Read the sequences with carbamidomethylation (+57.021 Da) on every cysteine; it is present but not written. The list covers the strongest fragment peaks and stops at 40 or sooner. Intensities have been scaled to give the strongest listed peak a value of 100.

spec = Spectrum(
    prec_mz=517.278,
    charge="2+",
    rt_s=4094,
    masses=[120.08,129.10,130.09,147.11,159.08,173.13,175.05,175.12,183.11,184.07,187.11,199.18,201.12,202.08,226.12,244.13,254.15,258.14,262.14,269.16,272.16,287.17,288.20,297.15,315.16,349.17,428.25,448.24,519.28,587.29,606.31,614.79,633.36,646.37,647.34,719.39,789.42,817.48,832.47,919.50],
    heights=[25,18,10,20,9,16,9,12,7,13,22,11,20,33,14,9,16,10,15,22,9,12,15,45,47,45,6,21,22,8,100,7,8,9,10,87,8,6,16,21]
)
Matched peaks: y1 at 147.11, y2 at 262.14, y3 at 349.17, y4 at 448.24, y5 at 519.28, y6 at 606.31, y7 at 719.39, y8 at 832.47, y9 at 919.50, b2 at 202.08, b3 at 315.16, b4 at 428.25, y1-H2O at 129.10, y1-NH3 at 130.09, y2-H2O at 244.13, b2-H2O at 184.07, b3-H2O at 297.15, a3 at 287.17, SA internal at 159.08, SL-CO internal at 173.13, SL-H2O internal at 183.11, VS internal at 187.11, SL internal at 201.12, ISA-H2O internal at 254.15, SAV internal at 258.14, ISA internal at 272.16
Sequences that fit: {"[+43.0058]-ASLISAVSDK": "firm, 99%"}
PTMs: carbamylation on the N-terminus | Elemental formula: C43H76N12O17 | Intensity explained: 80% | Bonds covered: 9 of 9 | Source protein: Tumor susceptibility gene 101 protein (TSG101, Q99816) | Position in protein: 228-237 | Protein's organism: Homo sapiens | Measured neutral mass: 1032.541 Da

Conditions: Organism: Homo sapiens. The sample: run type: fraction series; strain: HEK293; material: cells; dose: 1 mg peptide; fraction: 01. The peptides come from proteins digested with trypsin. Fragmentation by HCD.